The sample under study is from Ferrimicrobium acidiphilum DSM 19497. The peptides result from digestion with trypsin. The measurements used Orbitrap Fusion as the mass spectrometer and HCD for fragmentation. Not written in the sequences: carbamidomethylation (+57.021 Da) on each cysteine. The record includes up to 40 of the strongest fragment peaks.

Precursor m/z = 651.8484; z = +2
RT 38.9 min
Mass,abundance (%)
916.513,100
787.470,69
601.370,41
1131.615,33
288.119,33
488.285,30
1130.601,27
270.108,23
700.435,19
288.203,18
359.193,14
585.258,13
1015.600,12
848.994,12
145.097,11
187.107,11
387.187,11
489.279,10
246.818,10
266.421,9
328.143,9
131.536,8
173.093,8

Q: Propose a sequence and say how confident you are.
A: ATDVESVLAELR
Chance of being right: 0.99
Close rivals: none in contention

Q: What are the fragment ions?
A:
288.203,y2 +LR
488.285,y4 +AE
601.370,y5 +L
700.435,y6 +V
787.470,y7 +S
916.513,y8 +E
1130.601,y10 +DV
173.093,b2 +AT
288.119,b3 +D
387.187,b4 +V
270.108,b3-H2O
585.258,b6-H2O
145.097,a2
359.193,a4
187.107,int. SV

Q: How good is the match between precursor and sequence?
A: Calculation gives m/z 651.8486, hence an error of -0.3 ppm.